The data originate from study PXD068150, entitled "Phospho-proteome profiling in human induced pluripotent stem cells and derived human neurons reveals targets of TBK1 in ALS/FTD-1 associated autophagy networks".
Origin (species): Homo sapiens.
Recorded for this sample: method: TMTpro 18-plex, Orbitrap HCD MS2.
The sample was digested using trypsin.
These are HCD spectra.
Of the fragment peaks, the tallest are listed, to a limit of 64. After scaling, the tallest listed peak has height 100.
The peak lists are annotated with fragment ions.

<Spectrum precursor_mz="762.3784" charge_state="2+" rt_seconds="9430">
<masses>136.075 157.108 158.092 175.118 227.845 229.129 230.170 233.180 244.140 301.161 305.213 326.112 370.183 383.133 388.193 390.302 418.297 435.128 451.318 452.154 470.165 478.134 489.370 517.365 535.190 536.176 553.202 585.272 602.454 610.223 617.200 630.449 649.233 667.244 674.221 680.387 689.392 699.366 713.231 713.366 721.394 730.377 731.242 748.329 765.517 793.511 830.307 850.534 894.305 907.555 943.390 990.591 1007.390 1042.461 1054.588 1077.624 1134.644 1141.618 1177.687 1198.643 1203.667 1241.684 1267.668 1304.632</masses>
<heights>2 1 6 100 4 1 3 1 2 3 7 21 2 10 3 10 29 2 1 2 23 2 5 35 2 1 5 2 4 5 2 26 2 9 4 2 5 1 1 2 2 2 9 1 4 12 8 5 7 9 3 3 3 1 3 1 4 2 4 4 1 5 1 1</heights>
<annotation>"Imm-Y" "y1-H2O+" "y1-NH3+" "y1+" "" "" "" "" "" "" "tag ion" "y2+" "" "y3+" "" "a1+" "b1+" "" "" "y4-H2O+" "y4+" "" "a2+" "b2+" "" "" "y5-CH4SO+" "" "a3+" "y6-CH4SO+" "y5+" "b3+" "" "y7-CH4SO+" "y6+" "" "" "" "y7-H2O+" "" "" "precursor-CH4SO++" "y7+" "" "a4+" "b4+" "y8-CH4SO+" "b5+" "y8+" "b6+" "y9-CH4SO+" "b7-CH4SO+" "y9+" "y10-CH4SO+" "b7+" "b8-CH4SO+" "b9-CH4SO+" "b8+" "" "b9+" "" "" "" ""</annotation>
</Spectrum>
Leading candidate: (+304.21)-LVIYGGM(+15.99)SGC(+47.98)R (0.90)
Modified residues: a TMTpro tag on the N-terminus, oxidation on M7 and trioxidation on C10; Elemental formula: C57[13C]7H107N15[15N]2O21S2; Calculated mass: 1522.7444 Da; Precursor mass error: -1.4 ppm; Bonds covered: 10 of 10; Measured neutral mass: 1522.742 Da